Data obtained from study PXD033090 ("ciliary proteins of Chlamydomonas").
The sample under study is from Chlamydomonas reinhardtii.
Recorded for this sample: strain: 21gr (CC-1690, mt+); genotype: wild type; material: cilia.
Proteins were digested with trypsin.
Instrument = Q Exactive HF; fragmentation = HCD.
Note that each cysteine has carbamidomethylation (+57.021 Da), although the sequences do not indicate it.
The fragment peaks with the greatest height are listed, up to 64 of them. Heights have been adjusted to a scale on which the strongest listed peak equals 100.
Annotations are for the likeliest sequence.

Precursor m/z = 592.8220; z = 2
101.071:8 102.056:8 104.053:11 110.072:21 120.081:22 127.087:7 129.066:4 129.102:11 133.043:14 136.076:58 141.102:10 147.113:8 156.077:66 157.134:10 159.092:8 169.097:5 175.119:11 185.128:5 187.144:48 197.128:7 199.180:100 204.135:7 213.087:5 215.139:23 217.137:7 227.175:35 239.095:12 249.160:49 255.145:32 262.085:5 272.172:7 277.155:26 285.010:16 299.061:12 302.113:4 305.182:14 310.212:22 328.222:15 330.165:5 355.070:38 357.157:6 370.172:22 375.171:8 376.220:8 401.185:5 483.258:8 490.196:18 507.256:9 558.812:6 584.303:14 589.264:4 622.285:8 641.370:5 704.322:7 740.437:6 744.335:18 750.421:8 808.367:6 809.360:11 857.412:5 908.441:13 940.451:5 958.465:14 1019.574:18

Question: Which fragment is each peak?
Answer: 110.072 (immonium H), 133.043 (immonium C(cam)), 156.077 (y1), 199.180 (a2), 227.175 (b2), 255.145 (y2), 310.212 (b3-H2O), 328.222 (b3), 330.165 (int(TID)), 357.157 (int(TLC-H2O)), 370.172 (y3), 375.171 (int(TLC)), 483.258 (y4), 490.196 (int(CTID)), 584.303 (y5), 744.335 (y6), 857.412 (y7), 940.451 (y8-H2O), 958.465 (y8)

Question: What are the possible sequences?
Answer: {"LITLCTIDVH": "very high"}

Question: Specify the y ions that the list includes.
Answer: y1, y2, y3, y4, y5, y6, y7 and y8.

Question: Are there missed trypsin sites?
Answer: Count: 0.